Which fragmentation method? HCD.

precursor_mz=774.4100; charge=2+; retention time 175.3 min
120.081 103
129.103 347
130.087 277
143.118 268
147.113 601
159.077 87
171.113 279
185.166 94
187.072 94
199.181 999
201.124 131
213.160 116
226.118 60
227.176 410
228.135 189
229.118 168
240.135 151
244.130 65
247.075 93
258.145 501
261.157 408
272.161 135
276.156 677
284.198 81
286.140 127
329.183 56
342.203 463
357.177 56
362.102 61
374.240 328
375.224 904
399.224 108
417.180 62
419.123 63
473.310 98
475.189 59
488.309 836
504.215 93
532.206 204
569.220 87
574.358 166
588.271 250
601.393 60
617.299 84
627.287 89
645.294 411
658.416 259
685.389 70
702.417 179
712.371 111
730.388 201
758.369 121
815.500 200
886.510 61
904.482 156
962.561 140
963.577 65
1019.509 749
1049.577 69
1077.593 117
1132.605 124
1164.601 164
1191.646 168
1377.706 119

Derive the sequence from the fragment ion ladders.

The precursor m/z of 774.4100 at charge 2+ translates to a neutral mass of 1546.805 Da.

y series, C-terminal residue first, counted from water plus a proton (19.018):
y1 147.113: +128.095 = K
y2 261.157: +114.044 = N
y3 374.240: +113.083 = L/I
y4 473.310: +99.070 = V
y5 574.358: +101.048 = T
y6 702.417: +128.059 = Q
y7 815.500: +113.083 = L/I
y8 962.561: +147.061 = F
y9 1077.593: +115.032 = D
y10 1191.646: +114.053 = N
y? 1377.706: +186.060 = a mass that would fit W, or A + D, or E + G
Beyond the last y ion, up to the whole peptide (MH+): 170.11 = a mass that would fit A + V, or G + L/I

b ladder as read from the N-terminus, with a proton (1.007) as the base:
b2 171.113: +170.106 = a mass that would fit A + V, or G + L/I
b3 228.135: +57.022 = G
b4 357.177: +129.042 = E

The steps fix (170.106 Da)GENDFLQTVLNK, where a mass stands for residues that they leave open. Each L may be isoleucine.

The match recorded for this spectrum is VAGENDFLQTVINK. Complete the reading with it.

170.106: VA, 170.106 by calculation
Peptide mass: 1546.799 Da (calculated).

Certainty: 0.99
Fragment ions: 120.081 = immonium F | 129.103 = y(1)-H2O | 130.087 = y(1)-NH3 | 143.118 = a(2) | 147.113 = y(1) | 171.113 = b(2) | 228.135 = b(3) | 244.130 = y(2)-NH3 | 261.157 = y(2) | 329.183 = a(4) | 357.177 = b(4) | 374.240 = y(3) | 473.310 = y(4) | 569.220 = b(6)-NH3 | 574.358 = y(5) | 685.389 = y(6)-NH3 | 702.417 = y(6) | 815.500 = y(7) | 962.561 = y(8) | 1077.593 = y(9) | 1191.646 = y(10) | 1377.706 = y(12)